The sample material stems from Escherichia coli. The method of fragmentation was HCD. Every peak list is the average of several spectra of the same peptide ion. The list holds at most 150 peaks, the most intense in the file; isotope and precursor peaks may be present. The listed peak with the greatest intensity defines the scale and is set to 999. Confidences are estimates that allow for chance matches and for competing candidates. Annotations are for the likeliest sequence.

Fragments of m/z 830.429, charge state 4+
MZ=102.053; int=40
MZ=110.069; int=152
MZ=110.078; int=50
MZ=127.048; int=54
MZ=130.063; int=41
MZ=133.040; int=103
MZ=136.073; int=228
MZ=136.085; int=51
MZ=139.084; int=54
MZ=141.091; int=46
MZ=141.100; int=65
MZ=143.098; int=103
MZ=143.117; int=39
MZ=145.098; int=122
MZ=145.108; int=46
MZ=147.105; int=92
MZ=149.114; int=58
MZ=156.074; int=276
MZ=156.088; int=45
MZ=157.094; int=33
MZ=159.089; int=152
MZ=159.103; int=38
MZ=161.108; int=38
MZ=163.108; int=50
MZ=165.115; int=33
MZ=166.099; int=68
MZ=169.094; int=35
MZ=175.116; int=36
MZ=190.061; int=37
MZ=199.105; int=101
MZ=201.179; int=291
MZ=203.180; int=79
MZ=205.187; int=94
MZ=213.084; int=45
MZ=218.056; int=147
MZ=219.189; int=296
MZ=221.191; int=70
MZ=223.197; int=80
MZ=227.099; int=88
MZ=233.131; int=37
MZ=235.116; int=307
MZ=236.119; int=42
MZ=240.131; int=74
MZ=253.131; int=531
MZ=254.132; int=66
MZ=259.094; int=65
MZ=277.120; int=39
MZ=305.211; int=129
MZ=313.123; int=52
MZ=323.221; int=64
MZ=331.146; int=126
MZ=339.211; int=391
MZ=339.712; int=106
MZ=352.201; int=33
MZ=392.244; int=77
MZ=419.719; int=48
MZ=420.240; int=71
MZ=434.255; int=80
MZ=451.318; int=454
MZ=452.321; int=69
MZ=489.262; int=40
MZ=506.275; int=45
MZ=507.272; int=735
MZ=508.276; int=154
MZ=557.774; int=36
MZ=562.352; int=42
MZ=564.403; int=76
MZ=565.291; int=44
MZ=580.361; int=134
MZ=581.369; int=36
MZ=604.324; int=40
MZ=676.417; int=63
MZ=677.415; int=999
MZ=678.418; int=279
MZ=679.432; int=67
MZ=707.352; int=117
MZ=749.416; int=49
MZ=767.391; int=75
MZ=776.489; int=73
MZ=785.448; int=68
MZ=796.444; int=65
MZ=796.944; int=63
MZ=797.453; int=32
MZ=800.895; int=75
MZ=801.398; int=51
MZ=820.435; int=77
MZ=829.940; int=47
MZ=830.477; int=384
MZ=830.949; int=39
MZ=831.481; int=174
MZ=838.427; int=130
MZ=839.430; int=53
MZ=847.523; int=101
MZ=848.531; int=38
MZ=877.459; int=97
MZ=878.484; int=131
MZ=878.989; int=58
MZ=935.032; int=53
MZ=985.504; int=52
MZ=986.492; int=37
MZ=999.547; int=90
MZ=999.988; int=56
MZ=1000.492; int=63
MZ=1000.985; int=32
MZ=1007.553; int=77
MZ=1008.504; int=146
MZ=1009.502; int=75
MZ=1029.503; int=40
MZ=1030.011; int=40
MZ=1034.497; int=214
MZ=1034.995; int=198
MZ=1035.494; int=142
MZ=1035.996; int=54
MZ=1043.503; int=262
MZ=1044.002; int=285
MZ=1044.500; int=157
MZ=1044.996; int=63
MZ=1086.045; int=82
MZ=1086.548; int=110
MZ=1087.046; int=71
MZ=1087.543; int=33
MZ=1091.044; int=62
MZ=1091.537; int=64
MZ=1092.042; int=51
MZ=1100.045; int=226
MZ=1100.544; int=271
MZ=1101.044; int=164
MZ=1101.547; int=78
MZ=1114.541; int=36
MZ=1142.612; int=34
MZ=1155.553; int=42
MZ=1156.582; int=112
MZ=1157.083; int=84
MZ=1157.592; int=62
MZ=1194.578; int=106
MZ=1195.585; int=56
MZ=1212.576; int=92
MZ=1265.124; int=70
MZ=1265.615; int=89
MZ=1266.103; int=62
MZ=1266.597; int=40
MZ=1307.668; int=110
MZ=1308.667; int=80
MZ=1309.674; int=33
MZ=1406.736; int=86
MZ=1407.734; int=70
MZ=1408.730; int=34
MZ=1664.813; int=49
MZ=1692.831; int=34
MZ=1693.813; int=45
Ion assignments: imm(E) at 102.053 | imm(C(cam)) at 133.040 | imm(Y) at 136.073 | int. C[Carbamidomethyl]G-CO at 190.061 | int. PE-CO at 199.105 | int. DP at 213.084 | int. C[Carbamidomethyl]G at 218.056 | int. PE at 227.099 | int. FE at 277.120 | intact tag at 305.211 | int. AQM at 331.146 | y3^2 at 339.211 | y3^2 M+1 at 339.712 | b1 at 392.244 | y1 at 451.318 | y1 M+1 at 452.321 | b2-H2O at 489.262 | b2 at 507.272 | b2 M+1 at 508.276 | y2-H2O at 562.352 | y2 at 580.361 | y2 M+1 at 581.369 | b3 at 604.324 | y3 at 677.415 | y3 M+1 at 678.418 | y3 M+2 at 679.432 | b4 at 767.391 | b11^2 at 800.895 | b11^2 M+1 at 801.398 | b5 at 838.427 | b5 M+1 at 839.430 | y5 at 847.523 | y5 M+1 at 848.531 | b6 at 985.504 | b6 M+1 at 986.492 | b15^2 at 999.988 | b15^2 M+1 at 1000.492 | b15^2 M+2 at 1000.985 | y6 at 1007.553 | b16-H2O^2 at 1034.497 | b16-H2O^2 M+1 at 1034.995 | b16-H2O^2 M+2 at 1035.494 | b16-H2O^2 M+3 at 1035.996 | b16^2 at 1043.503 | b16^2 M+1 at 1044.002 | b16^2 M+2 at 1044.500 | b16^2 M+3 at 1044.996 | a7 at 1086.548 | a7 M+1 at 1087.543 | b17-H2O^2 at 1091.044 | b17-H2O^2 M+1 at 1091.537 | b17-H2O^2 M+2 at 1092.042 | b17^2 at 1100.045 | b17^2 M+1 at 1100.544 | b17^2 M+2 at 1101.044 | b17^2 M+3 at 1101.547 | b7 at 1114.541 | b18^2 at 1156.582 | b18^2 M+1 at 1157.083 | b18^2 M+2 at 1157.592 | b20^2 at 1265.124 | b20^2 M+1 at 1265.615 | b20^2 M+2 at 1266.103 | b20^2 M+3 at 1266.597 | y22^2 at 1406.736
What it could be:
1. [iTRAQ8plex]-SDPYAFEAQMRPETASLIC[Carbamidomethyl]GLPEK[iTRAQ8plex], confident, 99%
Mods: an iTRAQ 8-plex tag on the N-terminus, carbamidomethylation on C19 and an iTRAQ 8-plex tag on K24 | Chemical formula: C132[13C]14H232N36[15N]2O45S2